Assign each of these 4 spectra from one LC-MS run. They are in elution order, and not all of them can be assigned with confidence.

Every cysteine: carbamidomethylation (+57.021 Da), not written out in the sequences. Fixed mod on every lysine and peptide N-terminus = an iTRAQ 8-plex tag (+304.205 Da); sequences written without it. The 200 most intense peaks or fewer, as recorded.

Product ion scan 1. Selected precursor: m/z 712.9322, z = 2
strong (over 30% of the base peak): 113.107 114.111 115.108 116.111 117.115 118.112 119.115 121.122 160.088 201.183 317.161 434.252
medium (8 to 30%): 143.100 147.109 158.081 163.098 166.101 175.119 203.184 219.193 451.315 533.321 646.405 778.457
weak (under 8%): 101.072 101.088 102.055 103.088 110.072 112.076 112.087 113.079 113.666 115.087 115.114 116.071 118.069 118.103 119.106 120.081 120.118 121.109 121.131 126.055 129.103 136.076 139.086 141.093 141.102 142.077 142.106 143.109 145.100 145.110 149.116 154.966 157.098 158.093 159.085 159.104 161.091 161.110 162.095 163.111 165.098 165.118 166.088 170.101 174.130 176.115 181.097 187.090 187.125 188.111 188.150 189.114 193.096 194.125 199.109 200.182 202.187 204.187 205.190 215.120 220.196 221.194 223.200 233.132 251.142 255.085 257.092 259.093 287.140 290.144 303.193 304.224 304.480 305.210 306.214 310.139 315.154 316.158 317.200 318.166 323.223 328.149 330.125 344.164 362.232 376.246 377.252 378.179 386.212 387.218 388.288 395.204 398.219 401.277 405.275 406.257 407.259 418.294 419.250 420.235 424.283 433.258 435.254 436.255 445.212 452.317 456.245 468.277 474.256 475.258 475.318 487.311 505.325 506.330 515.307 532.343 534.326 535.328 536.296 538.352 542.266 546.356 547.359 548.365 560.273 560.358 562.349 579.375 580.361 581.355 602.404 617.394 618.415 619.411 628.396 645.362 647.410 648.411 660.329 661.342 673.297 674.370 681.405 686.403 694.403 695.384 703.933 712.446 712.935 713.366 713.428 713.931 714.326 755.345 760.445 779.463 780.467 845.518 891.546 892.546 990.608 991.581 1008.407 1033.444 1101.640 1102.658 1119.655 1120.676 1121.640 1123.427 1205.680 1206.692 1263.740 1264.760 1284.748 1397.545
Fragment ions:
451.315 → y1 +K
580.361 → y2 +E
681.405 → y3 +T
778.457 → y4 +P
891.546 → y5 +L
990.608 → y6 +V
434.252 → b1 +E
533.321 → b2 +V
646.405 → b3 +L
562.349 → y2-H2O
760.445 → y4-H2O
515.307 → b2-H2O
628.396 → b3-H2O
406.257 → a1
505.325 → a2
618.415 → a3
310.139 → internal PTE-H2O
328.149 → internal PTE
102.055 → immonium E
305.210 → whole tag
113.107 → reporter ion
114.111 → reporter ion
115.108 → reporter ion
115.114 → reporter ion
116.111 → reporter ion
117.115 → reporter ion
118.103 → reporter ion
118.112 → reporter ion
119.106 → reporter ion
119.115 → reporter ion
120.118 → reporter ion
121.109 → reporter ion
121.122 → reporter ion
306.214 → whole tag M+1
407.259 → a1 M+1
435.254 → b1 M+1
436.255 → b1 M+2
452.317 → y1 M+1
506.330 → a2 M+1
534.326 → b2 M+1
535.328 → b2 M+2
647.410 → b3 M+1
648.411 → b3 M+2
779.463 → y4 M+1
780.467 → y4 M+2
892.546 → y5 M+1
Possible peptides:
- EVLPTEK with an M+1 precursor: 95%
Theoretical neutral mass: 1422.8544 Da
Bonds covered: 6 of 6
From protein: Long-chain-fatty-acid CoA ligase (MAE_58850, B0JIZ9)
Position in protein: 431-437
Neutral mass: 1423.850 Da (M+1 peak)

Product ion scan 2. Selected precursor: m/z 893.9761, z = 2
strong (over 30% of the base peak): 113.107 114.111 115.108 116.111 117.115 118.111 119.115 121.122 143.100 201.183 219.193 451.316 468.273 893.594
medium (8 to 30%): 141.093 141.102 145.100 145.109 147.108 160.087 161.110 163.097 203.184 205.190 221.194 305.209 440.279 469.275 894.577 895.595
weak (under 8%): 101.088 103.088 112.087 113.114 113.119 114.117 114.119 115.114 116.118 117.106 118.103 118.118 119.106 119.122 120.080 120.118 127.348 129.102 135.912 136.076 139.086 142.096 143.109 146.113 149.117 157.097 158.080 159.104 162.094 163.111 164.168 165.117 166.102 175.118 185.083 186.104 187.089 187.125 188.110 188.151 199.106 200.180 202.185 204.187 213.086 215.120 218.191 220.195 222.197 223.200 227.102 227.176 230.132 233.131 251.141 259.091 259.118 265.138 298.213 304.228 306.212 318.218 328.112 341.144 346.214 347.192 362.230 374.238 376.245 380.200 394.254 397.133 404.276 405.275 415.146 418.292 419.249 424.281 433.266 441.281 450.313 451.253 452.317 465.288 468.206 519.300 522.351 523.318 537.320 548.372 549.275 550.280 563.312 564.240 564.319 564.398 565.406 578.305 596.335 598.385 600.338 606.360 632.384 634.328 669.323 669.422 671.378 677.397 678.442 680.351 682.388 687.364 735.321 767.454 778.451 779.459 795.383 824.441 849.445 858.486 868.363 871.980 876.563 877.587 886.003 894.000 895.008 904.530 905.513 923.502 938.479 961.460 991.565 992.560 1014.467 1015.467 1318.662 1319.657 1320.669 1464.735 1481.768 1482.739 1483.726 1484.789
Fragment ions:
451.316 → y1 +K
564.398 → y2 +L
678.442 → y3 +N
904.530 → y5 +PE
991.565 → y6 +S
1318.662 → y9 +PDD
468.273 → b1 +Y
680.351 → b3 +PD
795.383 → b4 +D
961.460 → b6-H2O
440.279 → a1
136.076 → immonium Y
305.209 → whole tag
113.107 → reporter ion
113.114 → reporter ion
113.119 → reporter ion
114.111 → reporter ion
114.117 → reporter ion
114.119 → reporter ion
115.108 → reporter ion
115.114 → reporter ion
116.111 → reporter ion
116.118 → reporter ion
117.106 → reporter ion
117.115 → reporter ion
118.103 → reporter ion
118.111 → reporter ion
118.118 → reporter ion
119.106 → reporter ion
119.115 → reporter ion
119.122 → reporter ion
120.118 → reporter ion
121.122 → reporter ion
306.212 → whole tag M+1
441.281 → a1 M+1
452.317 → y1 M+1
469.275 → b1 M+1
565.406 → y2 M+1
992.560 → y6 M+1
1319.657 → y9 M+1
1320.669 → y9 M+2
Possible peptides:
- YPDDSPENLK with an M+1 precursor: 99%
Theoretical neutral mass: 1784.9406 Da
Bonds covered: 7 of 9
From protein: Thioredoxin domain-containing protein (MAE_59730, B0JJ87)
Position in protein: 84-93
Neutral mass: 1785.938 Da (M+1 peak)

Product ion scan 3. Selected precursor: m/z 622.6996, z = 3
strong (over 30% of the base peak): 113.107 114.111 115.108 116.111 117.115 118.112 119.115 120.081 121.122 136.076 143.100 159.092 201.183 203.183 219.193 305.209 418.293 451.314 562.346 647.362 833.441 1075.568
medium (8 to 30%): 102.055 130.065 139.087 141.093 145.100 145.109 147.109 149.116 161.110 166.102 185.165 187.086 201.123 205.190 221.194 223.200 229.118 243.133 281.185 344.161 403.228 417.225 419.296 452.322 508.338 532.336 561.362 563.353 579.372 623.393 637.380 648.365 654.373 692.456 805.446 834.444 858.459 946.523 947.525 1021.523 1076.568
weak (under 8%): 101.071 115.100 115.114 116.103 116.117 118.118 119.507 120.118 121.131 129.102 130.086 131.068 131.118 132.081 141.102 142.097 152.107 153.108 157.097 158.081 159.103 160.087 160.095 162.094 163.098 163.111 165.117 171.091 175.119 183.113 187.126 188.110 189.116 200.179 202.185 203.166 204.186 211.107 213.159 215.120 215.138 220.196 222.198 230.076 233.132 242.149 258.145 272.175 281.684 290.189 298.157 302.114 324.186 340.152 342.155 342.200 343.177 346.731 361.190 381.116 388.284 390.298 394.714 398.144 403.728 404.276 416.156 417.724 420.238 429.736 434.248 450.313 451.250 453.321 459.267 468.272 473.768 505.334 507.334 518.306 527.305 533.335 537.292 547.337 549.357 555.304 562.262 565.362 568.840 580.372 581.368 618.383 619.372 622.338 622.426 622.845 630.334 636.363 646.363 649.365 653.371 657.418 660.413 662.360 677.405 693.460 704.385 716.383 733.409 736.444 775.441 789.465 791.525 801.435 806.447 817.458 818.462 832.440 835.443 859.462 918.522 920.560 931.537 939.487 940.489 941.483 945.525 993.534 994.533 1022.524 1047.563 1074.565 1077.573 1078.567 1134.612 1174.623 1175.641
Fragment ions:
451.314 → y1 +K
579.372 → y2 +Q
290.189 → y2++
692.456 → y3 +L
346.731 → y3++
920.560 → y5 +N[Deamidated]I
420.238 → b1 +D
833.441 → b5
417.225 → b5++
946.523 → b6 +L
473.768 → b6++
1174.623 → b8 +N[Deamidated]I
561.362 → y2-H2O
562.346 → y2-NH3
805.446 → a5
918.522 → a6
101.071 → immonium Q
305.209 → whole tag
113.107 → reporter ion
114.111 → reporter ion
115.108 → reporter ion
115.114 → reporter ion
116.103 → reporter ion
116.111 → reporter ion
116.117 → reporter ion
117.115 → reporter ion
118.112 → reporter ion
118.118 → reporter ion
119.115 → reporter ion
120.118 → reporter ion
121.122 → reporter ion
417.724 → b5++ M+1
452.322 → y1 M+1
453.321 → y1 M+2
563.353 → y2-NH3 M+1
580.372 → y2 M+1
693.460 → y3 M+1
806.447 → a5 M+1
834.444 → b5 M+1
835.443 → b5 M+2
947.525 → b6 M+1
Possible peptides:
- DRN[Deamidated]AALN[Deamidated]ILQK: 90%
Theoretical neutral mass: 1865.0832 Da
Bonds covered: 6 of 10
Neutral mass: 1865.077 Da

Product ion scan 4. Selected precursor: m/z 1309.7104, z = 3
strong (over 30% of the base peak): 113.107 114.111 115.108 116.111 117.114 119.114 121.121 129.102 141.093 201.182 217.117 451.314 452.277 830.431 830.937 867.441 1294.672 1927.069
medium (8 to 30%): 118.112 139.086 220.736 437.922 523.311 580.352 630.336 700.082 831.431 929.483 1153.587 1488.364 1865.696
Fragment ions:
451.314 → y1 +K
580.352 → y2 +E
452.277 → b1 +F
523.311 → b2 +A
867.441 → b6
630.336 → b10++
830.431 → b14++
113.107 → reporter ion
114.111 → reporter ion
115.108 → reporter ion
116.111 → reporter ion
117.114 → reporter ion
118.112 → reporter ion
119.114 → reporter ion
121.121 → reporter ion
830.937 → b14++ M+1
831.431 → b14++ M+2
Possible peptides:
- FAAGTDAIAHTLADLTATGTTTIIGGGDSVAAVEK with an M+2 precursor: 60%
Neutral mass: 3926.109 Da (M+2 peak)

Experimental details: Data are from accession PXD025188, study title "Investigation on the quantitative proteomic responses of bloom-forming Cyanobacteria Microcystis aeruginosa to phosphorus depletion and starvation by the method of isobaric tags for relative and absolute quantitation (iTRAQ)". The sample was obtained from Microcystis aeruginosa. The study asks how phosphorus limitation changes the proteome of the bloom-forming cyanobacterium Microcystis aeruginosa FACHB-905 and its microcystin production. Cultures were grown for 7 days at 5.4, 0.054 or 0 mg/L phosphorus, and biological replicates were combined in one 8-plex iTRAQ experiment. The runs are the 15 SCX fractions of that single labelled mixture. Peptides were generated by digestion with trypsin. The peptide ions were fragmented by HCD; the mass spectrometer was Q Exactive HF.